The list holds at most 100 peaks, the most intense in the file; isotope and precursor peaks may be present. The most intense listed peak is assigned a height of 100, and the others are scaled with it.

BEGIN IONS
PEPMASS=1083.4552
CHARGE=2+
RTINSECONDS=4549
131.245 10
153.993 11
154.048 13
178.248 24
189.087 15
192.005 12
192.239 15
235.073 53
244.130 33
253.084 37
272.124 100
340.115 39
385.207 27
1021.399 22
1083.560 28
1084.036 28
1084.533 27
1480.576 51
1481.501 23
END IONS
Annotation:
b3: 272.124
y2-H2O: 235.073
y13: 1480.576
y3: 340.115
y2: 253.084
a3: 244.130
b4: 385.207
y9: 1021.399
y2-CH4SO: 189.087
First choice: DGVLDSVTDQDSKDSTYSM[+15.9949]S
Match confidence: good, 90%
Elemental formula: C86H136N22O41S
Precursor error: +0.2 ppm
Explained intensity: 66%
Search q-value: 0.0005
Neutral mass: 2164.896 Da
Termini: one end was not made by the enzyme
Order not shown by the fragments: D1-V3, D5-V7, T8-D11, S12-Y17, M19-S20

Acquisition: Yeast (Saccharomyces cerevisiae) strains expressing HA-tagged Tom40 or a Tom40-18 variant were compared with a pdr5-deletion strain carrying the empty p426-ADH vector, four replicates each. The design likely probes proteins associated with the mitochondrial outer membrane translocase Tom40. Experimental condition: organism: Saccharomyces cerevisiae. The sample was digested using trypsin. Spectra were acquired by HCD fragmentation.